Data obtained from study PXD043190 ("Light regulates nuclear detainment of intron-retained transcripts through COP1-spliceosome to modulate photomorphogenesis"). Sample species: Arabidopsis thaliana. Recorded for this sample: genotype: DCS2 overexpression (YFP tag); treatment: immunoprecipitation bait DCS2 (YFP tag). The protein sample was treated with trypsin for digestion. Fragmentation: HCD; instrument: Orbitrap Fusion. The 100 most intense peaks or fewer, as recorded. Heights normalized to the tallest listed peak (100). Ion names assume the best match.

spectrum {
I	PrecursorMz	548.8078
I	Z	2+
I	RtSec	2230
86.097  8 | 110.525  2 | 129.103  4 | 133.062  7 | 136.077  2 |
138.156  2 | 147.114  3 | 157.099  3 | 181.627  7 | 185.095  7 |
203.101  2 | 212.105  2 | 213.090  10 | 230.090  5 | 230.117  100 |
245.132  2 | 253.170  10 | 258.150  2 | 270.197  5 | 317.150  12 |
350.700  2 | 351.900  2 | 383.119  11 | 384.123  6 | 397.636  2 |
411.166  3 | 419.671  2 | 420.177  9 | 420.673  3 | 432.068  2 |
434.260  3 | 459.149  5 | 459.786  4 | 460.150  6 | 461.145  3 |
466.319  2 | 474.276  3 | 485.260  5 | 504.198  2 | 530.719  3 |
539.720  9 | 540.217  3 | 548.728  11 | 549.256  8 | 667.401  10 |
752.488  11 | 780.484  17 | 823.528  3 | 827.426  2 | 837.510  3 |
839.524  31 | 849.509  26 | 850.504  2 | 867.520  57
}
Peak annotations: y1 +N = 133.062, y2 +P = 230.117, y3 +S = 317.150, y9 = 827.426, b2 +IR = 270.197, b4 +PV = 466.319, b7 +GSG = 667.401, b8 +L = 780.484, b9 +S = 867.520, b9(2+) = 434.260, y2-H2O = 212.105, y2-NH3 = 213.090, b2-NH3 = 253.170, b9-H2O = 849.509, b10-NH3(2+) = 474.276, a8 = 752.488, a9 = 839.524, internal VG-CO = 129.103, internal VG = 157.099, internal SP = 185.095, internal SGL = 258.150, Imm-L/I = 86.097
Match: IRPVGSGLSPN, probability 0.99
Elemental formula: C47H81N15O15; Calculated mass: 1095.6037 Da; Share of listed intensity explained: 71%; Protein: L-galactono-1,4-lactone dehydrogenase, mitochondrial (GLDH, Q9SU56); Position in protein: 149-159; Organism: Arabidopsis thaliana; Termini: one end was not made by the enzyme; Order taken from the database: I1-R2, P3-V4, G5-G7